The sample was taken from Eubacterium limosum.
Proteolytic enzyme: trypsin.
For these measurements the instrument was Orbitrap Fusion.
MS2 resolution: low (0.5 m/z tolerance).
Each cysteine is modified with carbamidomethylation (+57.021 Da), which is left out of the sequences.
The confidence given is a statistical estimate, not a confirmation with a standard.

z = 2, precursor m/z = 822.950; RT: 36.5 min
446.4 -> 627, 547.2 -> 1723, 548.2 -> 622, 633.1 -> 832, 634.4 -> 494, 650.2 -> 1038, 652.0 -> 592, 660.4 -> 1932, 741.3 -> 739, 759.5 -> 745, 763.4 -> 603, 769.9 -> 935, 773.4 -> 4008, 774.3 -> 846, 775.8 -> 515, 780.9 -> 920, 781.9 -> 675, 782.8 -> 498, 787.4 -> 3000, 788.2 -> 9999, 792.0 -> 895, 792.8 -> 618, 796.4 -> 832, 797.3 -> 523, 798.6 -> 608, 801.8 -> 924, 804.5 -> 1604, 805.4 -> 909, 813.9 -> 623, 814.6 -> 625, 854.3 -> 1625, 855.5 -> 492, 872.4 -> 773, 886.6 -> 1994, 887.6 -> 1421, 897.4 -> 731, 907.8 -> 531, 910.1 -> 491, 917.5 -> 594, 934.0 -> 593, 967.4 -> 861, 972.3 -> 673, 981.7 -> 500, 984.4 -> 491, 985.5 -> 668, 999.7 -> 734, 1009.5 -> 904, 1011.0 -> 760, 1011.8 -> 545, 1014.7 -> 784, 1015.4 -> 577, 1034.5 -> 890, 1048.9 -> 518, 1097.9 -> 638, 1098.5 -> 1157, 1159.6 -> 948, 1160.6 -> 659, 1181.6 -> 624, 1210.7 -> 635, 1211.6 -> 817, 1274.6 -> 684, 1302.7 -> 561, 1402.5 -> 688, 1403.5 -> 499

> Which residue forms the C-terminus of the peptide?
Lysine, symbol K.

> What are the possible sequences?
EIGADCLIILTAVEK
P(correct): 0.99

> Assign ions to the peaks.
773.4 y(7)+; 886.6 y(8)+; 660.4 y(6)+; 547.2 y(5)+; 854.3 b(8)-H2O+; 887.6 y(8)+ 13C; 1098.5 b(10)+; 1159.6 y(10)+; 967.4 b(9)-H2O+; 774.3 y(7)+ 13C; 872.4 b(8)+; 741.3 b(7)-H2O+; 999.7 y(9)+; 1274.6 y(11)+; 985.5 b(9)+; 1160.6 y(10)+ 13C; 446.4 y(4)+; 1181.6 b(11)-H2O+; 813.9 precursor-H2O++; 548.2 y(5)+ 13C; 855.5 b(8)-H2O+ 13C